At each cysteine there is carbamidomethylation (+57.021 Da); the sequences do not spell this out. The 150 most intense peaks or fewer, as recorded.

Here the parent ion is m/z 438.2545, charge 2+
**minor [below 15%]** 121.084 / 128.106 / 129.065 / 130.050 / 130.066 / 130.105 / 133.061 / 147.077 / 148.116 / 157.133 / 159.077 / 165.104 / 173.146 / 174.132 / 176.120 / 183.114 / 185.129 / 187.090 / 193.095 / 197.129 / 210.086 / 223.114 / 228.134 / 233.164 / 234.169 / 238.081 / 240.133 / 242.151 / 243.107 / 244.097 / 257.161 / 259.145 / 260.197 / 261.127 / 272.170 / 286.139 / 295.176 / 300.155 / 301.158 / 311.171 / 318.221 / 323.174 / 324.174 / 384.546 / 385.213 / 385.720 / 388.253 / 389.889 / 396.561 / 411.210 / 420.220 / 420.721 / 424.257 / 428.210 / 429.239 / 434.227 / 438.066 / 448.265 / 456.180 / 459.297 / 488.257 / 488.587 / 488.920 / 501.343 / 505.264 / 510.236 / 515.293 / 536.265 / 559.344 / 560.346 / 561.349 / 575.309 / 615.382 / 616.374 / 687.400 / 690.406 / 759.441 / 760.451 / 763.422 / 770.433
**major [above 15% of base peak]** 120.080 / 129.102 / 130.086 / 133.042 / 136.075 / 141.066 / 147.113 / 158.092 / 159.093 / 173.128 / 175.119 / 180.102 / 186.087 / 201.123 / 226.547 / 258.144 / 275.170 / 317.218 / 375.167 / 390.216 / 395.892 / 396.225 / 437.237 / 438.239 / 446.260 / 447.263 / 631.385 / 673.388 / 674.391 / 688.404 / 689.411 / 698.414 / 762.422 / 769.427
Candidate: IM[Oxidation]NIIQK - 0.90
Mods: oxidation on M2 | Precursor error: -0.2 ppm | Cleavages seen: 6 of 6 | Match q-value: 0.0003 | Protein: ATP-binding protein (CBS1_08685, A0ABX5QTC7) | Residues: 212-218 | Taxon: Fervidobacterium changbaicum | Order taken from the database: none
Ion assignments: 129.102: y1-H2O, 147.113: y1, 275.170: y2, 130.086: y1-NH3, 258.144: y2-NH3, 762.422: y6, 375.167: b3, 698.414: y6-CH4SO, 615.382: y5, 197.129: b2-CH4SO, 257.161: y2-H2O, 388.253: y3, 488.257: b4, 763.422: y6 isotope, 148.116: y1 isotope, 311.171: b3-CH4SO, 501.343: y4, 424.257: b4-CH4SO, 261.127: b2

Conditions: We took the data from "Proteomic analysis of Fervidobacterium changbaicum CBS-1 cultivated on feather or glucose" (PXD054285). Species sampled: Fervidobacterium changbaicum. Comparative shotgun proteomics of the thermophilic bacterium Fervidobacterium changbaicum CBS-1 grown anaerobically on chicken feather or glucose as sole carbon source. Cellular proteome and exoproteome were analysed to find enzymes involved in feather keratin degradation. Bead-beating protein extraction, short SDS-PAGE migration, single band excision, cysteine alkylation, trypsin digestion; Exploris 480 data-dependent acquisition, label-free spectral counting. The protease here was trypsin. These spectra were measured on Orbitrap Exploris 480.